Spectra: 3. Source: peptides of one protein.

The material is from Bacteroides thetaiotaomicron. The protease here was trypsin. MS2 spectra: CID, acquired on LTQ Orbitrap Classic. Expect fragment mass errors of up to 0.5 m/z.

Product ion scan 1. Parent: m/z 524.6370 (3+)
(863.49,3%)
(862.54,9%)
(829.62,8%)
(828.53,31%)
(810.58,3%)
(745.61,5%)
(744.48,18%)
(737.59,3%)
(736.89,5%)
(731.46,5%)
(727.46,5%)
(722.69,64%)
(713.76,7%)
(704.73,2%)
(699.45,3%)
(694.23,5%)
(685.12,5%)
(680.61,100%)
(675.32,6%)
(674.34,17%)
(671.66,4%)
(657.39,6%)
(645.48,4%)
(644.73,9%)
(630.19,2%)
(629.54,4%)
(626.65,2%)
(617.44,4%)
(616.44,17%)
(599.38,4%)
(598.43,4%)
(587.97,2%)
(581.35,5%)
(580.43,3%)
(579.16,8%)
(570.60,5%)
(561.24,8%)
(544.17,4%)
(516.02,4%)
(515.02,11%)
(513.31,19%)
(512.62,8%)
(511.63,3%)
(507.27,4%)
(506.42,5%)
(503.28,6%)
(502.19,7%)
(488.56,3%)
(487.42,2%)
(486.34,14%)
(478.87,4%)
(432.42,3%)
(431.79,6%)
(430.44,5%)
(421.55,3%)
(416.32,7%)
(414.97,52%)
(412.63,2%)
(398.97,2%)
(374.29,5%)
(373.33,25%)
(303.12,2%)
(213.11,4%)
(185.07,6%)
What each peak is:
- y4, 416.32
- y7 +SID, 731.46
- y8 +P, 828.53
- y8^2, 414.97
- y9^2 +K, 478.87
- y12^2 +STL, 629.54
- y14^2 +GE, 722.69
- b6, 616.44
- b7 +K, 744.48
- y5-H2O, 513.31
- b5-NH3, 486.34
- b10-H2O^2, 512.62
- b5-NH3+i, 487.42
- b6+i, 617.44
- b7+i, 745.61
- y8+i, 829.62
Suggested sequence: KGESTLKPSIDLVGK [99%]

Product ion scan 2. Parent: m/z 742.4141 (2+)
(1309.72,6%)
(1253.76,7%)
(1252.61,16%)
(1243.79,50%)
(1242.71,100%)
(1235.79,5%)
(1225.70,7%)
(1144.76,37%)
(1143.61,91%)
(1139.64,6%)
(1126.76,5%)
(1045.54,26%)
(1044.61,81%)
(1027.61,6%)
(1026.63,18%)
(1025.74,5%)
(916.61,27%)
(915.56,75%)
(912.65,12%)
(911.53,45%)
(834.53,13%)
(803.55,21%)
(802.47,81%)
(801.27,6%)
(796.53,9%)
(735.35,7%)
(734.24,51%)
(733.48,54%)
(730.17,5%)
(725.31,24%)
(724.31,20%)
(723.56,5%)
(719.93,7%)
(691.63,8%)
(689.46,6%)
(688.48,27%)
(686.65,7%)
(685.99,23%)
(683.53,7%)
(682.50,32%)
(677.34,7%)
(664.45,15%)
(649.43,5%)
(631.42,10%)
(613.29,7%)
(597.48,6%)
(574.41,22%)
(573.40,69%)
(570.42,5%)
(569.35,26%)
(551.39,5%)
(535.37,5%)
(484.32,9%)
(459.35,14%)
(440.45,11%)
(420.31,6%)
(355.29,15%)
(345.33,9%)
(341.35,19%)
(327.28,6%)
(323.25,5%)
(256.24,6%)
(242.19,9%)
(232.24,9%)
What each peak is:
- y2 +GR, 232.24
- y3 +I, 345.33
- y4 +N, 459.35
- y5 +N, 573.40
- y6 +D, 688.48
- y7 +N, 802.47
- y8 +L, 915.56
- y9 +E, 1044.61
- y10 +V, 1143.61
- y11 +V, 1242.71
- y12^2 +K, 685.99
- b2 +IK, 242.19
- b3 +V, 341.35
- b4 +V, 440.45
- b5 +E, 569.35
- b6 +L, 682.50
- b7 +N, 796.53
- b8 +D, 911.53
- b9 +N, 1025.74
- b10 +N, 1139.64
- b11 +I, 1252.61
- b12 +G, 1309.72
- y3-H2O, 327.28
- y9-H2O, 1026.63
- y10-NH3, 1126.76
- y11-NH3, 1225.70
- b3-H2O, 323.25
- b5-H2O, 551.39
- b6-H2O, 664.45
- b11-NH3, 1235.79
- prec-H2O^2, 733.48
- b5+i, 570.42
- y5+i, 574.41
- b6+i, 683.53
- y6+i, 689.46
- y7+i, 803.55
- b8+i, 912.65
- y8+i, 916.61
- y9+i, 1045.54
- y10+i, 1144.76
- y11+i, 1243.79
- b11+i, 1253.76
Suggested sequence: IKVVELNDNNIGR [99%]

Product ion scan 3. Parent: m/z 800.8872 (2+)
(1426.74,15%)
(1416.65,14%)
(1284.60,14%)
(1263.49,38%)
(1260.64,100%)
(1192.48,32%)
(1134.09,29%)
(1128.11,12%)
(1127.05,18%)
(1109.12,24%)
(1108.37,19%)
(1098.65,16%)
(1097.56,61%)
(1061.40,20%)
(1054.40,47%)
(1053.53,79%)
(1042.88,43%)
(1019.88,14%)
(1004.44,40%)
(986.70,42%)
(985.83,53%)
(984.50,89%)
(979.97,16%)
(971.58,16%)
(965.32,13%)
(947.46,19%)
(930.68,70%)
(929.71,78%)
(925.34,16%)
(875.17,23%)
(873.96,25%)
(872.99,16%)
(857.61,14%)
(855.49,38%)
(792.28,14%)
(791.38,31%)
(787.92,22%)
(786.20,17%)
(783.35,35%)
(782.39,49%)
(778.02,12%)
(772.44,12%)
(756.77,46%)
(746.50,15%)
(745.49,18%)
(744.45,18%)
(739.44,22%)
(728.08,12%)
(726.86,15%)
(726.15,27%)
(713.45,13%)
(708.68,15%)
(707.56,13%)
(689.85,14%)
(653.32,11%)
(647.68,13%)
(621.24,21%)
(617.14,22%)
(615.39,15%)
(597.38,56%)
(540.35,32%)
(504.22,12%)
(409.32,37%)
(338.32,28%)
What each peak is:
- y2 +YR, 338.32
- y3 +A, 409.32
- y4 +M, 540.35
- y5 +G, 597.38
- y7 +EE, 855.49
- y8 +E, 984.50
- y9 +I, 1097.56
- y10 +Y, 1260.64
- y12 +GV, 1416.65
- b5, 504.22
- b9, 1004.44
- b13, 1426.74
- b8-H2O, 857.61
- y9+i, 1098.65
Suggested sequence: ALGVYIEEEGMAYR [99%]

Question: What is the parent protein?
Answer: Alkyl hydroperoxide reductase C (ahpC, A0A6I0SCN1).

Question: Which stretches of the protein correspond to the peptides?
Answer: ALGVYIEEEGMAYR (108-121), IKVVELNDNNIGR (132-144), KGESTLKPSIDLVGK (173-187).

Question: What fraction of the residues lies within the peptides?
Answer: Of 188 residues, they cover 42 (22%).